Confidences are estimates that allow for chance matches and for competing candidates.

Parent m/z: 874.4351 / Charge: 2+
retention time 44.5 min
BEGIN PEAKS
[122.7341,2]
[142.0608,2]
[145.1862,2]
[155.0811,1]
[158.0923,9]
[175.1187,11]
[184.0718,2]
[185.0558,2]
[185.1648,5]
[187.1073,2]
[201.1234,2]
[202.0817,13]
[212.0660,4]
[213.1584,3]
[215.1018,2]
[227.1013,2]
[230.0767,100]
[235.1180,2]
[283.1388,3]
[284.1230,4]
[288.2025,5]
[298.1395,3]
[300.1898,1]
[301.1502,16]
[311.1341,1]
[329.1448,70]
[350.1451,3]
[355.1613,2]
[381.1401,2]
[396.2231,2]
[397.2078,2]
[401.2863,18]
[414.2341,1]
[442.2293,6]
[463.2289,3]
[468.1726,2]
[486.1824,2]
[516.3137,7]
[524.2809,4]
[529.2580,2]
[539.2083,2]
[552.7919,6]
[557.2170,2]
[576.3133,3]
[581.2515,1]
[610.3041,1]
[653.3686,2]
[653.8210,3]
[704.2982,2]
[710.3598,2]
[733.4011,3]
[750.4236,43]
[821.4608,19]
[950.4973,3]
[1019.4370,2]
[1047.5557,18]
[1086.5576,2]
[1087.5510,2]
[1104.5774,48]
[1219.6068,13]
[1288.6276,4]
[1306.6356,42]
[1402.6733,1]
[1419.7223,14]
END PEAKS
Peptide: [Carbamidomethyl]-GDVISDGPEAPHDILR (confidence 0.70); alternatively anything else (confidence 0.30)
Measured neutral mass: 1746.856 Da
Peak annotations:
internal GP 155.0811
y1-NH3 158.0923
y1 175.1187
internal VI-CO 185.1648
internal DV-CO 187.1073
internal IS 201.1234
a2 202.0817
b2-H2O 212.0660
internal VI 213.1584
internal DV 215.1018
internal PE 227.1013
b2 230.0767
internal PH 235.1180
internal GPE 284.1230
y2 288.2025
internal PEA 298.1395
internal VIS 300.1898
a3 301.1502
b3-H2O 311.1341
b3 329.1448
internal PHD 350.1451
internal GPEA 355.1613
y3 401.2863
a4 414.2341
b4 442.2293
internal PHDI 463.2289
y4 516.3137
y9^2+ 524.2809
b5 529.2580
y10^2+ 552.7919
internal PHDIL 576.3133
y11^2+ 610.3041
y5 653.3686
y12^2+ 653.8210
y13^2+ 710.3598
y6-NH3 733.4011
y6 750.4236
y7 821.4608
y8 950.4973
y9 1047.5557
y10-H2O 1086.5576
y10-NH3 1087.5510
y10 1104.5774
y11 1219.6068
y12-H2O 1288.6276
y12 1306.6356
y13 1419.7223

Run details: Source organism: Escherichia coli. The digest was prepared with trypsin. Acquired on Q Exactive with HCD.